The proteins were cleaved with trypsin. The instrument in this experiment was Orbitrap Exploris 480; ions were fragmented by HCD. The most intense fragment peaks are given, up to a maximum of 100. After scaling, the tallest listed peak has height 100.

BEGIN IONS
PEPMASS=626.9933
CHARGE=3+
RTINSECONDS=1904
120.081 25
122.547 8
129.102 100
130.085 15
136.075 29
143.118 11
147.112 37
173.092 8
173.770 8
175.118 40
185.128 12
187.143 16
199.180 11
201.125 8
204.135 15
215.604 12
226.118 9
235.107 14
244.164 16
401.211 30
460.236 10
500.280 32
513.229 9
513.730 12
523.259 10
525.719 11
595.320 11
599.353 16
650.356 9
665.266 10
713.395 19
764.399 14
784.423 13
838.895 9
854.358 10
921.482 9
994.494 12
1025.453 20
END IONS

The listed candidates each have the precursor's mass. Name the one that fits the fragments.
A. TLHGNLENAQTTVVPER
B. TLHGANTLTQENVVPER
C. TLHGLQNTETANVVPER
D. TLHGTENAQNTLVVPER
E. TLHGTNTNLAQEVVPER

C
Matched ions (b and y): 6 for A, 6 for B, 9 for C, 5 for D and 5 for E.

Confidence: 99%
Annotated peaks:
mz,ion
175.118,y1+
500.280,y4+
401.211,y3+
713.395,y6+
187.143,a2+
599.353,y5+
764.399,b7+
784.423,y7+
994.494,b9+
650.356,b6+